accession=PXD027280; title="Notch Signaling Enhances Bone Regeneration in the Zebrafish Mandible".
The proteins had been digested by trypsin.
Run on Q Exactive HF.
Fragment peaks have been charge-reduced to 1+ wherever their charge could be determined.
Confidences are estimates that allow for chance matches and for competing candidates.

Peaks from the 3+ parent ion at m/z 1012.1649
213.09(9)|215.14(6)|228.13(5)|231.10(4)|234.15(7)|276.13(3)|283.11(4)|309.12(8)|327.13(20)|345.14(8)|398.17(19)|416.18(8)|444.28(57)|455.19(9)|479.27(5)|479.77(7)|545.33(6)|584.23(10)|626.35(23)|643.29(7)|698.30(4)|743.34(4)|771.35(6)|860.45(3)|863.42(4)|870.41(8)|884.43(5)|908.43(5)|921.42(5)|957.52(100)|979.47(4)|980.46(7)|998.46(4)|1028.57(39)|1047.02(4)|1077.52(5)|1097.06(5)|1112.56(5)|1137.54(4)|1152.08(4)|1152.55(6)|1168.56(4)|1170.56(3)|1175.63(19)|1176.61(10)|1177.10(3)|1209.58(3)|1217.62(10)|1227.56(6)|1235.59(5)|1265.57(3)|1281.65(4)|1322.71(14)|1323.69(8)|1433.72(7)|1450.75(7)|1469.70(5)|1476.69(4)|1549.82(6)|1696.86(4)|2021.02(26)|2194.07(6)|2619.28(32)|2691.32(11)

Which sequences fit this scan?
ETNAGELQVSDGHFVQFFAPSDLTPLSK (prob. 99%)

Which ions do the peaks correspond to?
- 213.09: b2-18
- 215.14: internal LT
- 228.13: internal QV
- 231.10: b2
- 234.15: y2
- 276.13: internal QF
- 327.13: b3-18
- 345.14: b3
- 398.17: b4-18
- 416.18: b4
- 444.28: y4
- 455.19: b5-18
- 479.27: y9(2+)
- 545.33: y5
- 584.23: b6-18
- 698.30: b7-17
- 743.34: b14(2+)
- 921.42: b17-18(2+)
- 957.52: y9
- 1028.57: y10
- 1047.02: y19(2+)
- 1152.08: y21-17(2+)
- 1175.63: y11
- 1281.65: y23(2+)
- 1322.71: y12
- 1433.72: y13-17
- 1450.75: y13
- 1549.82: y14
- 2619.28: y24

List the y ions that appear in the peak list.
y2, y4, y5, y9, y10, y11, y12, y13, y14, y19, y23 and y24.

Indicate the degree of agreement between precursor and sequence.
Compared with the calculated m/z (1012.1646), the error amounts to +0.3 ppm.